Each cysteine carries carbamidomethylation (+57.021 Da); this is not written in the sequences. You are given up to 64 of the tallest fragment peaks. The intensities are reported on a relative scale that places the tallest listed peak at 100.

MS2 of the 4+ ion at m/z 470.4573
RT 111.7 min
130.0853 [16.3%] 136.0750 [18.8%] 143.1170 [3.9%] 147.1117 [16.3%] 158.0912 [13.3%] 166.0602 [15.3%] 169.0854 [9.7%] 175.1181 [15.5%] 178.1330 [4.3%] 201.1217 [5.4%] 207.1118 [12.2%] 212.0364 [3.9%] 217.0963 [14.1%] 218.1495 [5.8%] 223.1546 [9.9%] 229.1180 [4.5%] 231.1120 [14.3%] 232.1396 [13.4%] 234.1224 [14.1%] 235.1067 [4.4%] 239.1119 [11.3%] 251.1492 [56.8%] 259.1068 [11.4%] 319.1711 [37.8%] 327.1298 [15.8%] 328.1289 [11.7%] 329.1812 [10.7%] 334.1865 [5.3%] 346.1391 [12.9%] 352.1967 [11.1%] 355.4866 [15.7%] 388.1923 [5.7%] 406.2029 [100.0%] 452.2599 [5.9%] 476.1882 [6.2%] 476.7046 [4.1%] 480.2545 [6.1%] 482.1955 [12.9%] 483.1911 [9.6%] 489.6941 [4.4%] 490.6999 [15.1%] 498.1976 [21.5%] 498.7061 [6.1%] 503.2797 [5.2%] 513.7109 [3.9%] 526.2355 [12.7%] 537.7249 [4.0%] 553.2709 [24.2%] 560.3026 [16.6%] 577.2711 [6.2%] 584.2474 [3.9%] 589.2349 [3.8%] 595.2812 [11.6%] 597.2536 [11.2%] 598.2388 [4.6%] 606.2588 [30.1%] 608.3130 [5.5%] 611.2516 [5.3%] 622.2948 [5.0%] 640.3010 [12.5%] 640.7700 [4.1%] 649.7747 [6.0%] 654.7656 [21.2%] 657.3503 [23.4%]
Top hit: LHTQDQFSPFSFSSGR plus a calcium ion in place of two protons (+37.947 Da), site not determined
Match confidence: good
Protein's organism: Mus musculus
Fragment ions:
y4	406.2029
b2	251.1492
y3	319.1711
y5	553.2709
b8 2+	498.1976
b11-H2O 2+	654.7656
y1	175.1181
int FS-H2O	217.0963
y2	232.1396
y1-NH3	158.0912
y6	640.3010
int FS-CO	207.1118
int HT	239.1119
b3	352.1967
a2	223.1546
b4	480.2545
a4	452.2599
y4-H2O	388.1923
b10-H2O 2+	611.2516
b3-H2O	334.1865
y6-H2O	622.2948
int FS	235.1067

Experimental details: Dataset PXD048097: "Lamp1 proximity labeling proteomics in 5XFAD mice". Source organism: Mus musculus. The digest was prepared with trypsin. Spectra from Q Exactive, fragmentation method HCD.